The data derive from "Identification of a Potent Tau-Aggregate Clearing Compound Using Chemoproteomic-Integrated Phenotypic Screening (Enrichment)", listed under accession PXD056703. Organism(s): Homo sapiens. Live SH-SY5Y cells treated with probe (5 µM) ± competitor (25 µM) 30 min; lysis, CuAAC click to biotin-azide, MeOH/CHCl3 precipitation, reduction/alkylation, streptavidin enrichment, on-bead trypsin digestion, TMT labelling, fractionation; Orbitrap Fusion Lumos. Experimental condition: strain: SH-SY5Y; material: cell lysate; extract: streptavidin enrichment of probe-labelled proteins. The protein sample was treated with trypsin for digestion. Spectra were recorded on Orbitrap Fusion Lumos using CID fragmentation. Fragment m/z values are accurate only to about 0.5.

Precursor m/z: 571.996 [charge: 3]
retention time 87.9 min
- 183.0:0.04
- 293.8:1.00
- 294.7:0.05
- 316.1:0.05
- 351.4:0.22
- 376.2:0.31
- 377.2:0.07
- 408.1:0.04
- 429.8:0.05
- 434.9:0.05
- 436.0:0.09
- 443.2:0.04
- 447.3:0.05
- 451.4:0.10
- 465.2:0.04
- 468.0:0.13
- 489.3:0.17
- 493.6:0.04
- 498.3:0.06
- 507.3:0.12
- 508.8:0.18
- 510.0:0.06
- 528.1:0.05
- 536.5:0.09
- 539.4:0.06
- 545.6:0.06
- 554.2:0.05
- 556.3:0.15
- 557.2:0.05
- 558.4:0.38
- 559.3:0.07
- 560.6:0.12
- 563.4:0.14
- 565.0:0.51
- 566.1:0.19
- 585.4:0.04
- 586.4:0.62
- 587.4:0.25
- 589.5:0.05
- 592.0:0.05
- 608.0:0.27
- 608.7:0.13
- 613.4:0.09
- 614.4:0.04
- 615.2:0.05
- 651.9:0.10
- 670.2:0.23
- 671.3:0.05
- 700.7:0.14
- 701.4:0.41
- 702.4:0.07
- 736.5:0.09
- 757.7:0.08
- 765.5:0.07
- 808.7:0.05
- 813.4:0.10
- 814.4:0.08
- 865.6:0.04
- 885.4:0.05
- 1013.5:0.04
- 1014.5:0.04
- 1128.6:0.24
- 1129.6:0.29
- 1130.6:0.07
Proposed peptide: SIAFHSAVSLDPIK[TMT6plex]
Reliability: very high, 99%
Molecular formula: C76[13C]4H129N18[15N]O22
Intensity explained: 56%
Backbone bonds with an ion: 7 of 13
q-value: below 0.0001
Organism: Homo sapiens
Observed mass: 1712.966 Da
What each peak is:
  376.2 y1+
  489.3 y2+
  586.4 y3+
  293.8 y3++
  701.4 y4+
  351.4 y4++
  451.4 y6++
  536.5 y8++
  556.3 b5+
  813.4 b8+
  1013.5 b10+
  507.3 b10++
  1128.6 b11+
  565.0 b11++
  613.4 b12++
  670.2 b13++
  183.0 b2-H2O+
  498.3 b10-H2O++
  377.2 y1+ iso1
  557.2 b5+ iso1
  587.4 y3+ iso1
  702.4 y4+ iso1